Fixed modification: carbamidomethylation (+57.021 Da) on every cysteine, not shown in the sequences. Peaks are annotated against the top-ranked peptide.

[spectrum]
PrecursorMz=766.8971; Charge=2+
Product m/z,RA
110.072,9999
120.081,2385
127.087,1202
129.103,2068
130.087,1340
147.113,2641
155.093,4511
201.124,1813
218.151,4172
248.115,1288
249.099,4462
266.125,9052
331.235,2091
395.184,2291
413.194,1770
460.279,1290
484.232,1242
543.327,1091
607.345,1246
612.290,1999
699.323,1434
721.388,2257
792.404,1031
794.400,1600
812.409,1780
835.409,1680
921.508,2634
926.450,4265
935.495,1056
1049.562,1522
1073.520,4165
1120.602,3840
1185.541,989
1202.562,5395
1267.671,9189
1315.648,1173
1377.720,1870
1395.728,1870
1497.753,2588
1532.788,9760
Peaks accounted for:
| m/z | ion |
|---|---|
| 147.113 | y1 |
| 218.151 | y2 |
| 331.235 | y3 |
| 460.279 | y4 |
| 607.345 | y5 |
| 721.388 | y6 |
| 921.508 | y8 |
| 1049.562 | y9 |
| 1120.602 | y10 |
| 1267.671 | y11 |
| 1395.728 | y12 |
| 266.125 | b2 |
| 413.194 | b3 |
| 484.232 | b4 |
| 612.290 | b5 |
| 699.323 | b6 |
| 812.409 | b7 |
| 926.450 | b8 |
| 1073.520 | b9 |
| 1202.562 | b10 |
| 1315.648 | b11 |
| 129.103 | y1-H2O |
| 130.087 | y1-NH3 |
| 201.124 | y2-NH3 |
| 1377.720 | y12-H2O |
| 248.115 | b2-H2O |
| 249.099 | b2-NH3 |
| 395.184 | b3-H2O |
| 794.400 | b7-H2O |
| 1185.541 | b10-NH3 |
| 1532.788 | precursor |
| 110.072 | immonium H |
| 120.081 | immonium F |
Putative peptide: HQFAQSLNFEIAK
Confidence: confident, 99%
Molecular formula: C70H105N19O20
Monoisotopic mass: 1531.7783 Da
Error: +0.9 ppm
Share of listed intensity explained: 89%
Bonds covered: 12 of 12
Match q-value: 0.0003
Neutral mass: 1531.780 Da

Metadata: The sample material stems from Enterobacter cloacae. Experimental condition: strain: ATCC 23355; material: cell lysate; extract: streptavidin enrichment of click-labelled proteins. The sample was digested using trypsin. The data come from Q Exactive Plus. Note that fragments of known charge are reported as if singly charged.